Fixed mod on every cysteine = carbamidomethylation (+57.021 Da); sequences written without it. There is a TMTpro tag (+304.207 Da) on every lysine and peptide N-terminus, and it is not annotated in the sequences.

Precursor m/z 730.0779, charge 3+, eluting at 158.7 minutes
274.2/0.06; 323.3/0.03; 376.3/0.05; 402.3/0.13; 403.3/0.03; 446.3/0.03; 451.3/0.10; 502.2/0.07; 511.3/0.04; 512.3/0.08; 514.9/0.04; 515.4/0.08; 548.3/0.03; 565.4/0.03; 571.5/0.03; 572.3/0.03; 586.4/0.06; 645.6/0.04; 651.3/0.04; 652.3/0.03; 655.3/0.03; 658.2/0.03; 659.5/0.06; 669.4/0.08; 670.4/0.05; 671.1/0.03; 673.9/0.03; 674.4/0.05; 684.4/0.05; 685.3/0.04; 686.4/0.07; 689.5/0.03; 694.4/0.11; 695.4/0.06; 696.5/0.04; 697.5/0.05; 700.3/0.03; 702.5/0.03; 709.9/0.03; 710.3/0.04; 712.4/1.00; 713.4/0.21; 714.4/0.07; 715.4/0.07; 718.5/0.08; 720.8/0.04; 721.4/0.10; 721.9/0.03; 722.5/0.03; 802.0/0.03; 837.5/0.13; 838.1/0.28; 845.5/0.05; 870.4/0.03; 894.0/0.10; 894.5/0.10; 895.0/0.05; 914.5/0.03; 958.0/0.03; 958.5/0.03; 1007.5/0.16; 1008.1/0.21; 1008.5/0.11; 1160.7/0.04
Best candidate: ALAVWSLDWQQALQVR (90%)
Modified residues: only the fixed ones | Formula: C95[13C]7H159N25[15N]2O26 | Theoretical neutral mass: 2187.2125 Da | Matched intensity: 23% | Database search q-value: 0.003 | Protein match: Guanine nucleotide-binding protein subunit beta-like protein 1 (GNB1L, Q9BYB4) | Taxon: Homo sapiens | Stretches of unproven order: L2-V4, S6-D8
Interpreted peaks:
y2+ 274.2
b1+ 376.3
y3+ 402.3
y3+ M+1 403.3
y8++ 514.9
y4+ 515.4
y5+ 586.4
b4+ 659.5
b9++ 673.9
y6-NH3+ 697.5
b11++ 802.0
b12++ 837.5
b5+ 845.5
b13++ 894.0
b14++ 958.0
b15++ 1007.5
b8+ 1160.7

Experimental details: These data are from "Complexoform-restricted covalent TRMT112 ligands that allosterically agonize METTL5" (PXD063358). Sampled organism(s): Homo sapiens. Conditions of this sample: strain: Ramos; material: cells; extract: streptavidin enrichment of probe-labelled proteins (protein-directed ABPP); method: TMT multiplex, MS3, Orbitrap; multiplexed conditions: DMSO or competitors FWG-1A, FWG-1B, FWG-2A, FWG-2B (50 µM, 3 h) followed by alkyne probes FWG-3A, FWG-3B, FWG-4A, FWG-4B (10 µM, 1 h); fraction: 01. Digest: trypsin. MS2 fragmentation method: CID. The fragment scans are low resolution (about ±0.5 m/z).